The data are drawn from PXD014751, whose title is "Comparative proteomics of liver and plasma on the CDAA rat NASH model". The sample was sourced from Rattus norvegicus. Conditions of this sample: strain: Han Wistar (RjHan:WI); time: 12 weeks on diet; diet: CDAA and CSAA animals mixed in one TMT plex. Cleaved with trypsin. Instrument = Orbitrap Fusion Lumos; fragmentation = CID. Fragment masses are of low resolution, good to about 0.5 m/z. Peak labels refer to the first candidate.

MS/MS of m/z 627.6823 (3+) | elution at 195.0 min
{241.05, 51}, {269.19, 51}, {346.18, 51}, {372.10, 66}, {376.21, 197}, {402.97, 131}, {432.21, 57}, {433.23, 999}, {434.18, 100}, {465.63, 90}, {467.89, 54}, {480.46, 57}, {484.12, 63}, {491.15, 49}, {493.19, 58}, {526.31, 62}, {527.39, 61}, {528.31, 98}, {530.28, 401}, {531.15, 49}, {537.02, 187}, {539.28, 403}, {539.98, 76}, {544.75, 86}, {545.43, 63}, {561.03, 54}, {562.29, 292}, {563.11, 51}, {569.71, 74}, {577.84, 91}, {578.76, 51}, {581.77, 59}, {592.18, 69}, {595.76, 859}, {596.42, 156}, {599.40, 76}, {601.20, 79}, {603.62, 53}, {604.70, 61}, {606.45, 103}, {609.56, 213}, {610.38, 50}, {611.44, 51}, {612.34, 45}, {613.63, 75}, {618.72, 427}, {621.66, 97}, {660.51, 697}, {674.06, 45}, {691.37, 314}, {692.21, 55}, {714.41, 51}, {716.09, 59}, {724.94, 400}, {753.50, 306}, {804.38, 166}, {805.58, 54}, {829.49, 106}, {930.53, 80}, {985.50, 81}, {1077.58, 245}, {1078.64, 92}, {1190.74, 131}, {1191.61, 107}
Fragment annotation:
y4 2+	346.18
y1	376.21
y5 2+	402.97
y2	433.23
y2 13C	434.18
b7 2+	465.63
b8-H2O 2+	530.28
b8 2+	539.28
y3	562.29
y3 13C	563.11
b9 2+	595.76
b4	601.20
precursor-H2O 3+	621.66
b10 2+	660.51
y4	691.37
y4 13C	692.21
b5	714.41
b11 2+	724.94
b12 2+	753.50
y5	804.38
y5 13C	805.58
b6	829.49
b7	930.53
b8	1077.58
b8 13C	1078.64
b9	1190.74
b9 13C	1191.61
Peptide call: (tmt)-NSGLLDTFIEEGK(tmt) (firm)
Chemical formula: C78[13C]8H139N17[15N]2O27 | Calculated monoisotopic mass: 1880.0297 Da | Error: -2.5 ppm | Explained intensity: 68% | Bonds covered: 9 of 12 | Protein match: UTP--glucose-1-phosphate uridylyltransferase (Ugp2, A0A9K3Y8H8) | Taxon: Rattus norvegicus | Neutral mass: 1880.025 Da | Residues whose order the peaks leave open: N1-L4